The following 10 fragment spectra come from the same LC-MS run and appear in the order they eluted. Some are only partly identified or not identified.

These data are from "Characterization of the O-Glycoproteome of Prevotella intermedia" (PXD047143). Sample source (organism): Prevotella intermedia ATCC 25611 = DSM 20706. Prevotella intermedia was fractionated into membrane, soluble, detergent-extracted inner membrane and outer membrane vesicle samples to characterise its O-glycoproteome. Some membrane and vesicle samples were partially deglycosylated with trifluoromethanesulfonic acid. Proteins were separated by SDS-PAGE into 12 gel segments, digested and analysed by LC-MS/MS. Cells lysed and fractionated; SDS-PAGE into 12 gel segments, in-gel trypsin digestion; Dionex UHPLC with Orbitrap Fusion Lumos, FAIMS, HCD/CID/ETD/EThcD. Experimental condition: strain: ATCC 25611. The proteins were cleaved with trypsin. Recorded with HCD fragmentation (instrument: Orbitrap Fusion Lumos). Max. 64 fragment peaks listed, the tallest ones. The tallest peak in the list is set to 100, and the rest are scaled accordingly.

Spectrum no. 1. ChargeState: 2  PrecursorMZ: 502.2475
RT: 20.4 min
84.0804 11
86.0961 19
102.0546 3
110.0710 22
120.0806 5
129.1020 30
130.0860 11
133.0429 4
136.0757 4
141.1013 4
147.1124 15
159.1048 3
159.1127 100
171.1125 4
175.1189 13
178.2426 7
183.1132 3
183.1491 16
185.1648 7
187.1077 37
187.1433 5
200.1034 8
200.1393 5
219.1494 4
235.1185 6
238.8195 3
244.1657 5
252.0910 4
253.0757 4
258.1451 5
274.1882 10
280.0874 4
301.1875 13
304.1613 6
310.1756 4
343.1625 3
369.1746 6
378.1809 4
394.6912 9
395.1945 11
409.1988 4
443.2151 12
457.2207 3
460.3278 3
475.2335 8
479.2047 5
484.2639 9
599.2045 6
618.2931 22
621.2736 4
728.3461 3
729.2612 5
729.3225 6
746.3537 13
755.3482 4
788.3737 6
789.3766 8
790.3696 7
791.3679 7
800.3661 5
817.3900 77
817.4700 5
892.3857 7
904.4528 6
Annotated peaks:
ion	m/z
K-17 immonium	84.0804
E immonium	102.0546
y1-18	129.1020
y1-17	130.0860
y1	147.1124
a2	159.1127
internal VA	171.1125
b2	187.1077
internal AQ	200.1034
y2	244.1657
b3	258.1451
y3	301.1875
b4-17	369.1746
y7(2+)	409.1988
y5	618.2931
y6-18	728.3461
y6-17	729.3225
y6	746.3537
y7-17	800.3661
y7	817.3900
Assignment: SVAQEM[Carbamidomethyl]GPK
P(correct): 55%
Runners-up: SVAQE[Carbamidomethyl]MGPK - 20%
Same sequence; the site is what is uncertain.

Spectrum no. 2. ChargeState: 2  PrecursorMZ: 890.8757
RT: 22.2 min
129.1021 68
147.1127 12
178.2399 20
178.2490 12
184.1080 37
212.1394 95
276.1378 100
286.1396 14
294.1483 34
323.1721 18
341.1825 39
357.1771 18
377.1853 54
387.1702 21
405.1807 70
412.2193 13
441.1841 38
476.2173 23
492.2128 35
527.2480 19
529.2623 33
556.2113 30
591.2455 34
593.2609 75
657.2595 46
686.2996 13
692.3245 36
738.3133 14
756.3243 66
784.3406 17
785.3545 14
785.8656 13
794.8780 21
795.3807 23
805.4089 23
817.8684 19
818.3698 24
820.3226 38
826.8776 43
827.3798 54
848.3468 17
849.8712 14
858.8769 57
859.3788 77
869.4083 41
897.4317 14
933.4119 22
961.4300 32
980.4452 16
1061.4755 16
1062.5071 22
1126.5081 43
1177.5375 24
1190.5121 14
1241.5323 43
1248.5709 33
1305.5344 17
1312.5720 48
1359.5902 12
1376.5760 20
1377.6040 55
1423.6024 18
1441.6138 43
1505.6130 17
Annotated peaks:
ion	m/z
y1-18	129.1021
y1	147.1127
b2-64	212.1394
b2	276.1378
b3-64	341.1825
a3	377.1853
b3-18	387.1702
b3	405.1807
b4-64	412.2193
y3	441.1841
b4	476.2173
b5-64	527.2480
y4	556.2113
b5	591.2455
y5	657.2595
y6	820.3226
b7	848.3468
prec-64(2+)	858.8769
prec-64(2+) isotope	859.3788
b8-64	897.4317
y7	933.4119
b8	961.4300
y8	1061.4755
y9	1190.5121
y10	1305.5344
y11	1376.5760
y12	1505.6130
Assignment: M[Oxidation]KEADEQLYTDMM[Dioxidation]K
P(correct): 50%
Runners-up: M[Oxidation]KEADEQLYTDM[Dioxidation]MK - 35%
Same sequence; the site is what is uncertain.

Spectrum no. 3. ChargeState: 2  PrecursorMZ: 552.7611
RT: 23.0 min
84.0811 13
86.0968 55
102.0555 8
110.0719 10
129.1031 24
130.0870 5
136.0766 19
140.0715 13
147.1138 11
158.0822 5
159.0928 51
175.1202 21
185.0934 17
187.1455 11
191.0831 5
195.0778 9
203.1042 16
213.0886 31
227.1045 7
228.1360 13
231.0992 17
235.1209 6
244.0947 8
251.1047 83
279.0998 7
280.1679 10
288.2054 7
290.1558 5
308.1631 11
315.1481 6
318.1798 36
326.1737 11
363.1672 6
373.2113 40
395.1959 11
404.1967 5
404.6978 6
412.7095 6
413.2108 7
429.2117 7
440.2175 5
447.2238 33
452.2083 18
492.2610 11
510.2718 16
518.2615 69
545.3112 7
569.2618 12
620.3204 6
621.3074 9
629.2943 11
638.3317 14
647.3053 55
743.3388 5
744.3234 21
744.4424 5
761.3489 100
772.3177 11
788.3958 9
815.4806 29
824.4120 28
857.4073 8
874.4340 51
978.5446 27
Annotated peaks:
ion	m/z
L/I immonium	86.0968
a1	102.0555
y1	175.1202
a2	203.1042
b2-18	213.0886
internal LN	228.1360
b2	231.0992
internal NE	244.0947
y5-18(2+)	315.1481
y2	318.1798
b3-18	326.1737
y3-18	429.2117
b4-18	440.2175
y3	447.2238
y4	518.2615
b5-18	569.2618
y5-18	629.2943
y5	647.3053
y6-18	743.3388
y6-17	744.3234
y6	761.3489
y7-17	857.4073
y7	874.4340
Assignment: ETLNEAEE[Methyl]R
P(correct): 85%
Error: -1.7 ppm
Cleavages seen: 7 of 8
Stretches of unproven order: E1-T2

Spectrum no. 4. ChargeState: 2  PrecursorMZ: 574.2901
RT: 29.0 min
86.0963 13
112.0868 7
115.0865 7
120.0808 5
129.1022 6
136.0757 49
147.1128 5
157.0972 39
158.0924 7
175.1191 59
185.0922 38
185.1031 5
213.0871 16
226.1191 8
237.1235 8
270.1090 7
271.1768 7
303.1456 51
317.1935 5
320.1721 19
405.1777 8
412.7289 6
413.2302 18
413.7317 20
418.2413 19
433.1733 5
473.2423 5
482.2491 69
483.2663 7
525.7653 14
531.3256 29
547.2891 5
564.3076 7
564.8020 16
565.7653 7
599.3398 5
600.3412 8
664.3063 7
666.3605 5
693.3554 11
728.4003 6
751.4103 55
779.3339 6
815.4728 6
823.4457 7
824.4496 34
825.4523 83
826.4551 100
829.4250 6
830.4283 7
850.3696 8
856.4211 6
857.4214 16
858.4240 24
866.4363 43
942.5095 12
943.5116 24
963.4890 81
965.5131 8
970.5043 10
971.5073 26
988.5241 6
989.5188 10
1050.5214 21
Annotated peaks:
ion	m/z
L/I immonium	86.0963
R-17 immonium	112.0868
Y immonium	136.0757
a2	157.0972
y1-17	158.0924
y1	175.1191
b2	185.0922
internal PD	213.0871
internal PDG	270.1090
y3	317.1935
y4	418.2413
internal PDGY	433.1733
y9-18(2+)	473.2423
y9(2+)	482.2491
y10(2+)	525.7653
y5	531.3256
y7	751.4103
y8	866.4363
y9	963.4890
y10	1050.5214
Assignment: PSPDGYLTAAR
P(correct): 99%
Error: -1.1 ppm
Cleavages seen: 8 of 10
Stretches of unproven order: G5-Y6

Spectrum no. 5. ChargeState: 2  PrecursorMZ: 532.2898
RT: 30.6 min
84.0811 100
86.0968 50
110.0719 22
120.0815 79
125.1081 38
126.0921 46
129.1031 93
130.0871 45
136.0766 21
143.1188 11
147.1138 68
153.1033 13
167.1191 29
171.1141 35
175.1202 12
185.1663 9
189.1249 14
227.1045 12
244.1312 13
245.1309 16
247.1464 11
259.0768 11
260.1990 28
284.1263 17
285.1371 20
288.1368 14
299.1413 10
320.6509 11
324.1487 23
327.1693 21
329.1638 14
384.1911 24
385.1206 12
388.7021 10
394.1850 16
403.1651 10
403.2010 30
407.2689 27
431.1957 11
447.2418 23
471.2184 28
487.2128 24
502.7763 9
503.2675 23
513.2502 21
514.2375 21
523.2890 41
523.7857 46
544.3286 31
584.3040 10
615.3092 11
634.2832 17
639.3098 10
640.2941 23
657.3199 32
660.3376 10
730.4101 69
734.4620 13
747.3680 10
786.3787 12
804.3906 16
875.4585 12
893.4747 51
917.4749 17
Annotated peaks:
ion	m/z
K-17 immonium	84.0811
L/I immonium	86.0968
H immonium	110.0719
F immonium	120.0815
y1-18	129.1031
y1-17	130.0871
Y immonium	136.0766
a1	143.1188
y1	147.1138
b1	171.1141
y2	260.1990
internal HF	285.1371
b4-17(2+)	320.6509
internal WH	324.1487
b4(2+)	329.1638
b5-17(2+)	394.1850
y3	407.2689
y6(2+)	447.2418
internal WHF	471.2184
internal YWH	487.2128
prec-18(2+)	523.2890
prec-17(2+)	523.7857
y4	544.3286
internal WHFI	584.3040
internal YWHF	634.2832
b4-18	639.3098
b4-17	640.2941
b4	657.3199
y5	730.4101
b5-18	786.3787
b5	804.3906
y6	893.4747
b6	917.4749
Assignment: [Acetyl]-KYWHFIK
P(correct): 90%
Error: -0.0 ppm
Cleavages seen: 6 of 6
Stretches of unproven order: none

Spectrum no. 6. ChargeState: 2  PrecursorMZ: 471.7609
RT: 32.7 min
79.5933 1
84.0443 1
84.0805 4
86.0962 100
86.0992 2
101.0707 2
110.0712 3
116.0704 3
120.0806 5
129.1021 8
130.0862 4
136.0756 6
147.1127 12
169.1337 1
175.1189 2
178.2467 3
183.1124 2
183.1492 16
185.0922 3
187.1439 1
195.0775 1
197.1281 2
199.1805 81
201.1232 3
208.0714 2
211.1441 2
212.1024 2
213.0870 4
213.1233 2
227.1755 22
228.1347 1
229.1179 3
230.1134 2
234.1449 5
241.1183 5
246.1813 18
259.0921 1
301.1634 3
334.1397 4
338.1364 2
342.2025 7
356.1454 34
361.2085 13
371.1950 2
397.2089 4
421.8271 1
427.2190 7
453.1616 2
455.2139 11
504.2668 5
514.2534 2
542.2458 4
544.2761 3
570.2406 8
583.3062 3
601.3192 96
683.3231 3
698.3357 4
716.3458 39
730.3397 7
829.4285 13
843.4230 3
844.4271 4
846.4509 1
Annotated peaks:
ion	m/z
K-17 immonium	84.0805
L/I immonium	86.0962
y1-18	129.1021
y1-17	130.0862
y1	147.1127
internal DP-28	185.0922
a2	199.1805
internal LD-28	201.1232
internal DP	213.0870
internal PE[Methyl]-28	213.1233
b2	227.1755
internal LD	229.1179
internal PE[Methyl]	241.1183
y2	246.1813
internal E[Methyl]D	259.0921
y5(2+)	301.1634
internal DPE[Methyl]-18	338.1364
b3	342.2025
internal DPE[Methyl]	356.1454
y3	361.2085
internal PE[Methyl]DV	455.2139
y4	504.2668
y5-18	583.3062
y5	601.3192
y6-18	698.3357
y6	716.3458
y7	829.4285
Assignment: LLDPE[Methyl]DVK
P(correct): 90%
Error: +0.3 ppm
Cleavages seen: 7 of 7
Stretches of unproven order: none

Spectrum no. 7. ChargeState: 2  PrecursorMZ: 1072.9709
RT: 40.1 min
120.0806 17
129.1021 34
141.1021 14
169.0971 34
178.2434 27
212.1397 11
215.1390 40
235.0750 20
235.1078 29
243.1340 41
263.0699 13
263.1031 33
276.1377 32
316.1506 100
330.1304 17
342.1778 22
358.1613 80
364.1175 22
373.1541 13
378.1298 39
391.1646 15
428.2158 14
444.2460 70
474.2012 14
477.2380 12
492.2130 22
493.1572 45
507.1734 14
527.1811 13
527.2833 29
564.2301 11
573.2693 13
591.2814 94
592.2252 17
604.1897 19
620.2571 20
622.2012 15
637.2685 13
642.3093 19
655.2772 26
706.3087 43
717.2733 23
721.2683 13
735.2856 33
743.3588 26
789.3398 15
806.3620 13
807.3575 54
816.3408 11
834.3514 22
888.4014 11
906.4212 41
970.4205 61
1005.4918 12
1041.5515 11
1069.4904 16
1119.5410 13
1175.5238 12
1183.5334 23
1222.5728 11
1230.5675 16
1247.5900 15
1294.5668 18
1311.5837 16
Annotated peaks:
ion	m/z
F immonium	120.0806
internal PA-28	141.1021
internal PA	169.0971
a2	215.1390
internal N[Deamidated]M[Oxidation]-28	235.0750
internal DF-28	235.1078
b2	243.1340
internal N[Deamidated]M[Oxidation]	263.0699
internal DF	263.1031
internal M[Oxidation]K	276.1377
y3	316.1506
internal DDV	330.1304
internal VQN	342.1778
b3	358.1613
internal TN[Deamidated]M[Oxidation]	364.1175
internal DFD	378.1298
internal N[Deamidated]M[Oxidation]K	391.1646
y4	444.2460
internal TN[Deamidated]M[Oxidation]K	492.2130
internal DFDD	493.1572
internal EDFD	507.1734
internal YTN[Deamidated]M[Oxidation]	527.1811
y5-64	527.2833
y5-18	573.2693
y5	591.2814
b5	620.2571
y6-64	642.3093
y6	706.3087
b6-18	717.2733
b6	735.2856
y7-64	743.3588
y7-18	789.3398
a7	806.3620
y7	807.3575
b7-18	816.3408
b7	834.3514
y8-64	906.4212
y8	970.4205
y9-64	1005.4918
y9	1069.4904
y10-64	1119.5410
b10	1175.5238
y10	1183.5334
y11-64	1247.5900
y11-17	1294.5668
y11	1311.5837
Assignment: LEDFDDVQNVYTN[Deamidated]M[Oxidation]KPAE
P(correct): 99%
Error: +0.8 ppm
Cleavages seen: 13 of 17
Stretches of unproven order: L1-E2, F4-D5, P16-E18

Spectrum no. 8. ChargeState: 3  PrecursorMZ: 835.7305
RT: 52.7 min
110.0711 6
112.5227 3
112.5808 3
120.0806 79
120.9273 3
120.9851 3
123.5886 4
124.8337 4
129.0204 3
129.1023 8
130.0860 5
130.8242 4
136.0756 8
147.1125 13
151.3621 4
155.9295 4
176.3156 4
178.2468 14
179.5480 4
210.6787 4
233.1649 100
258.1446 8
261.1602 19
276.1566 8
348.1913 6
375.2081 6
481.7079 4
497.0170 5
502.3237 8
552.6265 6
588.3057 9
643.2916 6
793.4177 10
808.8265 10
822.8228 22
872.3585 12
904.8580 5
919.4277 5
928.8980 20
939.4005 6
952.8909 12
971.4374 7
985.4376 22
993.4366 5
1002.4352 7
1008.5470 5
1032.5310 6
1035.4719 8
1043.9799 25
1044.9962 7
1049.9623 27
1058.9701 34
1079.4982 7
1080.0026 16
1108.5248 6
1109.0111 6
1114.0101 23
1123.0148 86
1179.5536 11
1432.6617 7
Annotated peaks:
ion	m/z
F immonium	120.0806
y1-18	129.1023
y1-17	130.0860
Y immonium	136.0756
y1	147.1125
a2	233.1649
y2-18	258.1446
b2	261.1602
y2	276.1566
b3	348.1913
y4	502.3237
y10-18(2+)	588.3057
y17-17(2+)	1035.4719
y17(2+)	1043.9799
y18(2+)	1079.4982
y18(2+) isotope	1080.0026
y19-18(2+)	1114.0101
y19(2+)	1123.0148
y20(2+)	1179.5536
Assignment: FISASYELYSIEYGNEVLIEK plus a calcium ion in place of two protons (+37.947 Da), site not determined
P(correct): 40%

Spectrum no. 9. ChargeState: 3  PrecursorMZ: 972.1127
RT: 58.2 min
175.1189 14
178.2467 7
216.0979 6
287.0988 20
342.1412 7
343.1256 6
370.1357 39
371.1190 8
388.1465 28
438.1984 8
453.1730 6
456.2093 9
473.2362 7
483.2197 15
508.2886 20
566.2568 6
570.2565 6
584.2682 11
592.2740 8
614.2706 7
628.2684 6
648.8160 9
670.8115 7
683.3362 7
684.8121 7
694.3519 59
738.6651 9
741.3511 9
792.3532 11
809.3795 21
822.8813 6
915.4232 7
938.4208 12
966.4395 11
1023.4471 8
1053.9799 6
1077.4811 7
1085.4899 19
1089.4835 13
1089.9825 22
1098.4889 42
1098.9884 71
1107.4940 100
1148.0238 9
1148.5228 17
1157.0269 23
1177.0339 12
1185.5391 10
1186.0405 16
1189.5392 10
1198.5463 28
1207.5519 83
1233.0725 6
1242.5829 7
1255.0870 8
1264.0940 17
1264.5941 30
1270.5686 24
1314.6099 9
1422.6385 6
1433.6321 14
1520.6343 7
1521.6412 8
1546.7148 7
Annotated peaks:
ion	m/z
y1	175.1189
b4-17	370.1357
b5-17	483.2197
y4	508.2886
b6-17	584.2682
b7-17	683.3362
y6	694.3519
y7-17	792.3532
y7	809.3795
prec-17(3+)	966.4395
y19-18(2+)	1098.9884
y20-18(2+)	1148.5228
y22(2+)	1264.5941
Assignment: NGNTITVPAGQYILYGKFDDGEYGIR + an iron(III) ion in place of three protons (+52.911 Da) (site open)
P(correct): 40%

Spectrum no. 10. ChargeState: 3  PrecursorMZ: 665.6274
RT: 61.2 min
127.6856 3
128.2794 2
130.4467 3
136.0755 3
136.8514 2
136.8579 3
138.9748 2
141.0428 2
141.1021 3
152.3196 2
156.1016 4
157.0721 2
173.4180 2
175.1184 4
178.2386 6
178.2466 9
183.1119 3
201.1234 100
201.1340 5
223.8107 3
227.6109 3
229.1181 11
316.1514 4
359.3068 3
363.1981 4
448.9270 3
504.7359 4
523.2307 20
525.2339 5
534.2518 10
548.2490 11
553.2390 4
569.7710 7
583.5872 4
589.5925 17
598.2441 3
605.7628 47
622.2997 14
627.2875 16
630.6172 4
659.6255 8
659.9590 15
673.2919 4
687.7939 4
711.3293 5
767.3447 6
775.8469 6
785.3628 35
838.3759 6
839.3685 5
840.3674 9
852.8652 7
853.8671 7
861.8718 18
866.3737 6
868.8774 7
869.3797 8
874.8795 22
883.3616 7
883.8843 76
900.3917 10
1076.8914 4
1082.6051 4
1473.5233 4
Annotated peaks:
ion	m/z
Y immonium	136.0755
y1	175.1184
a2	201.1234
b2	229.1181
b3	316.1514
y3	363.1981
y4	523.2307
y15(3+)	589.5925
y10(2+)	598.2441
y5	622.2997
y16(3+)	627.2875
prec-18(3+)	659.6255
prec-17(3+)	659.9590
y12(2+)	711.3293
y6-18	767.3447
y13(2+)	775.8469
y6	785.3628
y14(2+)	840.3674
y15-18(2+)	874.8795
y15(2+)	883.8843
Assignment: DISEEILSAVDYVC[Carbamidomethyl]TSR + a calcium ion in place of two protons (+37.947 Da) (site open)
P(correct): 90%